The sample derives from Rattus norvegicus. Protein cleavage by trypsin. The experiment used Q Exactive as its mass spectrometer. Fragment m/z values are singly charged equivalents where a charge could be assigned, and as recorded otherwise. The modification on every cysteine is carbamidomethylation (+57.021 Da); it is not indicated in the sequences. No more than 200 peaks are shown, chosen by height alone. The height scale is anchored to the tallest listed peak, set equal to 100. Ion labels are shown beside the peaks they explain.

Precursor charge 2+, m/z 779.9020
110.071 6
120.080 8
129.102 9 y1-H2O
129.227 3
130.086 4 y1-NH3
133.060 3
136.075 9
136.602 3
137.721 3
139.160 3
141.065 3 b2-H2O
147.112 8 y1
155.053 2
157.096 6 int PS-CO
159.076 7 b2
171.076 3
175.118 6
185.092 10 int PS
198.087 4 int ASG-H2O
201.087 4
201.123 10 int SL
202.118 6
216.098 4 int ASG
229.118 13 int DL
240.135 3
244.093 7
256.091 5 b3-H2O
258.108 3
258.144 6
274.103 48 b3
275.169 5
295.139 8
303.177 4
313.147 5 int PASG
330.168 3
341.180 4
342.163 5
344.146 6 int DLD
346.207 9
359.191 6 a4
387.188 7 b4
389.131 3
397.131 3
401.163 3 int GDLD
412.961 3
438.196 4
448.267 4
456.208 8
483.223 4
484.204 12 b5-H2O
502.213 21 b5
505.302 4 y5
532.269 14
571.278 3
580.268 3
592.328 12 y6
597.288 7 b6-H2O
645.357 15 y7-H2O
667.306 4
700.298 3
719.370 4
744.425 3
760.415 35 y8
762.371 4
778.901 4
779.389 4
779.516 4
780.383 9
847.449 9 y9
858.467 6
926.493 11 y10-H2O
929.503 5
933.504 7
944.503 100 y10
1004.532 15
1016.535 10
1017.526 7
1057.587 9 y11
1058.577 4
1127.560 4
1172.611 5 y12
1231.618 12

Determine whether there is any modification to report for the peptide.
The answer is no.

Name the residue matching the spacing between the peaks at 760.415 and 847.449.
Between the peaks lies a gap of 87.034, matching serine (S), for which the residue mass is 87.032.

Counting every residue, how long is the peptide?
It has 16 residues.

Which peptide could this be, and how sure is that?
TGDLDLPSPASGTSLK - almost certain, 99%

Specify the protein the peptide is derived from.
Procollagen C-endopeptidase enhancer 1 (Pcolce, O08628), residues 389 to 404.

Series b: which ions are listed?
b2, b3, b4 and b5.

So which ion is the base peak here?
The peak at m/z 944.503 comes from y10, that is, the last 10 residues (PSPASGTSLK), charge 1+.